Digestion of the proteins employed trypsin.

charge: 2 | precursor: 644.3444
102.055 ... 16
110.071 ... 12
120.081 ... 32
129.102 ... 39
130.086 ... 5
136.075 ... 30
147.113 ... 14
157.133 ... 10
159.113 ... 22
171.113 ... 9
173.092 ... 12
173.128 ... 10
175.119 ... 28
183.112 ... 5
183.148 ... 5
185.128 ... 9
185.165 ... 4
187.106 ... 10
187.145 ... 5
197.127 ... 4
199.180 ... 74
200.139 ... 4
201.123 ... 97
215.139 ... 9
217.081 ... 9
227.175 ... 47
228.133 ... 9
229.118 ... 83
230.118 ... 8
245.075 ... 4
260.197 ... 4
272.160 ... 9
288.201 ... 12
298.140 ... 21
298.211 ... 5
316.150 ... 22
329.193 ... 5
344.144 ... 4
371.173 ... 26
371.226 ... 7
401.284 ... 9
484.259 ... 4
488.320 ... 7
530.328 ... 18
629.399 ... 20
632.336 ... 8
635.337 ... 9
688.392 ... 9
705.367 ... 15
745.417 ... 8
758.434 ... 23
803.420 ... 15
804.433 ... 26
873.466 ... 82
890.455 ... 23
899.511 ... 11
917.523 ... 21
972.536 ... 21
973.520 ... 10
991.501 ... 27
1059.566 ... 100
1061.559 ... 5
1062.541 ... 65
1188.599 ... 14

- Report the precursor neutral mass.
  Neutral mass = 2 × (m/z − 1.00728) = 1286.674 Da.

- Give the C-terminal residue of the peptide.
  R, arginine.

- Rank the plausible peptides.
  VESVDEVEIIR [99%]

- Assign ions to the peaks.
  102.055 = immonium E; 159.113 = internal SV-CO; 175.119 = y1; 187.106 = internal SV; 199.180 = internal II-CO; 201.123 = a2; 217.081 = internal ES; 227.175 = internal II; 229.118 = b2; 245.075 = internal DE; 288.201 = y2; 298.140 = b3-H2O; 316.150 = b3; 344.144 = internal VDE; 401.284 = y3; 530.328 = y4; 629.399 = y5; 635.337 = parent-H2O²⁺; 758.434 = y6; 873.466 = y7; 972.536 = y8; 1059.566 = y9; 1188.599 = y10

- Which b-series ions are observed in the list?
  b2 and b3.

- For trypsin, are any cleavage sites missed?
  Zero.

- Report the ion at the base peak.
  The peak at m/z 1059.566 is y9: the last 9 residues (SVDEVEIIR), charge 1+.